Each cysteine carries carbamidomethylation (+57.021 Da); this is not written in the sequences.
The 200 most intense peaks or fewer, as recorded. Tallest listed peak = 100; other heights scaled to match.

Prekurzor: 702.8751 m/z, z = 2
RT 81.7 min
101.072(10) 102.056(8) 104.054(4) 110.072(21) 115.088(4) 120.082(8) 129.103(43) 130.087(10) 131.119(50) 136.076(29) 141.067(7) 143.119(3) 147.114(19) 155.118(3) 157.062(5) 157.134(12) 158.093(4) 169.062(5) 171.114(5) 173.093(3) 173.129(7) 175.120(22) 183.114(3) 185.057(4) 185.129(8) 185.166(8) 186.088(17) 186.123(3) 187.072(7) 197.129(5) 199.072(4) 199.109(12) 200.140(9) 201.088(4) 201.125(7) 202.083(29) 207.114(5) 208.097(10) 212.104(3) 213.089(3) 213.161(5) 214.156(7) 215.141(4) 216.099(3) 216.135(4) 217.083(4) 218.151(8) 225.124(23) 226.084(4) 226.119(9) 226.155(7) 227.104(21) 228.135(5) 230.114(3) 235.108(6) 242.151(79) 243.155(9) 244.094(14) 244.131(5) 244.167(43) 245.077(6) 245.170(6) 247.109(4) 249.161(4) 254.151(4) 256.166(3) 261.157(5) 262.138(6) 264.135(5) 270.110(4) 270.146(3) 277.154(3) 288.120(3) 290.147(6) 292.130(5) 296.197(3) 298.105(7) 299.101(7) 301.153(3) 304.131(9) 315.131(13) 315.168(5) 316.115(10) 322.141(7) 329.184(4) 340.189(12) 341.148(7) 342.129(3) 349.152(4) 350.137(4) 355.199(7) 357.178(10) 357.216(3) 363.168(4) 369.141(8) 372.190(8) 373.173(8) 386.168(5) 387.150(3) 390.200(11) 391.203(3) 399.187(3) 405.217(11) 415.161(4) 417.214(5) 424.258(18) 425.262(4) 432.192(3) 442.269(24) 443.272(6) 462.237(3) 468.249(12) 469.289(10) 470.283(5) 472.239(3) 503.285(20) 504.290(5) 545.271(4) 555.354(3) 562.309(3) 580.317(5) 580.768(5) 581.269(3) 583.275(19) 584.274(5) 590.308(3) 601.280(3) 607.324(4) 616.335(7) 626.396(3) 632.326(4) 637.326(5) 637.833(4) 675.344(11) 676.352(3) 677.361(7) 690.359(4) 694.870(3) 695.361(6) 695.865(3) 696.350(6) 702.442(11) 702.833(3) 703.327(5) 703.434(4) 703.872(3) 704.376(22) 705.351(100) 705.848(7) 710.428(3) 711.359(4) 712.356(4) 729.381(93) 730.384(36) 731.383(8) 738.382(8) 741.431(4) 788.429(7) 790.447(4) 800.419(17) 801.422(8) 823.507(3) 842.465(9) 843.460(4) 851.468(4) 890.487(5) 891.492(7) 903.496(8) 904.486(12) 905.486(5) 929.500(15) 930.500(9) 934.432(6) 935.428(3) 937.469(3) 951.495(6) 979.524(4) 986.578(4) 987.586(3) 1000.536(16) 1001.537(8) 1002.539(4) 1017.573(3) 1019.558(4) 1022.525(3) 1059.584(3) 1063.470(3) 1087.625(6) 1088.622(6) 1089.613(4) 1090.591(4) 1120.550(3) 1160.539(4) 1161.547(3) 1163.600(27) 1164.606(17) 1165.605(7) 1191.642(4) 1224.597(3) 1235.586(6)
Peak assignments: {"147.114": "y1", "262.138": "y2", "390.200": "y3", "503.285": "y4", "632.326": "y5", "729.381": "y6", "842.465": "y7", "929.500": "y8", "1000.536": "y9", "1163.600": "y10", "242.151": "b2", "405.217": "b3", "129.103": "y1-H2O", "130.087": "y1-NH3", "244.131": "y2-H2O", "372.190": "y3-H2O", "373.173": "y3-NH3", "637.326": "y11-H2O^2+", "225.124": "b2-NH3", "545.271": "b5-H2O", "214.156": "a2", "304.131": "internal YAS-H2O", "322.141": "internal YAS", "340.189": "internal IPE", "357.178": "internal LQD", "363.168": "internal QYA", "468.249": "internal PELQ", "583.275": "internal PELQD", "101.072": "imm. Q", "102.056": "imm. E", "136.076": "imm. Y", "243.155": "b2 isotope", "391.203": "y3 isotope", "504.290": "y4 isotope", "584.274": "internal PELQD isotope", "637.833": "y11-H2O^2+ isotope", "730.384": "y6 isotope", "731.383": "y6 2nd isotope", "930.500": "y8 isotope", "1001.537": "y9 isotope", "1002.539": "y9 2nd isotope", "1164.606": "y10 isotope", "1165.605": "y10 2nd isotope"}
Leading candidate: IQYASIPELQDK (prob. 99%)
Mods: none
Mass error: +4.3 ppm
Intensity explained: 37%
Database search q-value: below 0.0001
Taxon: Candida albicans
Neutral mass: 1403.736 Da
Residues whose order the peaks leave open: I1-Q2

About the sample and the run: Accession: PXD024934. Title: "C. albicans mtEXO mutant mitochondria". Species of origin: Candida albicans. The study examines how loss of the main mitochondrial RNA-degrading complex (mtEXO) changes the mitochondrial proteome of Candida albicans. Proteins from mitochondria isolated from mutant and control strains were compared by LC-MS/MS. The sample: material: isolated mitochondria; extract: FASP trypsin digest. Protease: trypsin. Instrument used: LTQ Orbitrap Elite. Fragmentation used: HCD.